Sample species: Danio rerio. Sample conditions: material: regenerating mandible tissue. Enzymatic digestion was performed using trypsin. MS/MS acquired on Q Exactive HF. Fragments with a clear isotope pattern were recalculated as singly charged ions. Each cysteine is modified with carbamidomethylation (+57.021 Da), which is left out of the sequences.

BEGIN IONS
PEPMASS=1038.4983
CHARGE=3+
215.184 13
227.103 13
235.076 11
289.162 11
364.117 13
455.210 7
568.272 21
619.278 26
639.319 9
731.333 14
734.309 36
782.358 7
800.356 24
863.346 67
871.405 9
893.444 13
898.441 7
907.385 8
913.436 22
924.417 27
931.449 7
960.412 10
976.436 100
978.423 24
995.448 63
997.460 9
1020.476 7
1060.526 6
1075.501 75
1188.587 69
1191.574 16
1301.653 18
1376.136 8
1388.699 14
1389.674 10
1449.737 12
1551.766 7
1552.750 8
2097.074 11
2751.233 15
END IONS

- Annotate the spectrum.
  289.162 y2 +NR; 619.278 y5 +SQD; 734.309 y6 +D; 863.346 y7 +E; 976.436 y8 +L; 1075.501 y9 +V; 1188.587 y10 +I; 1301.653 y11 +I; 1388.699 y12 +S; 1551.766 y13 +Y; 924.417 b8; 995.448 b9 +A; 1191.574 b11 +PV; 907.385 b8-NH3; 931.449 b9-CH4SO; 978.423 b9-NH3; 364.117 internal TM[Oxidation]D; 568.272 internal PVDQQ; 731.333 internal PVDQQY

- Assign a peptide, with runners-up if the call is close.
  VVTM[Oxidation]DTNFAPVDQQYSIIVLEDSQDNR
Match confidence: very high

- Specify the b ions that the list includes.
  b8, b9 and b11.

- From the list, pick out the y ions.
  y2, y5, y6, y7, y8, y9, y10, y11, y12 and y13.

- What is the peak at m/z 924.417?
  m/z 924.417 is assigned as b8, that is, the first 8 residues (VVTMDTNF), charge 1+.

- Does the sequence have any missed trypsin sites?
  None were missed.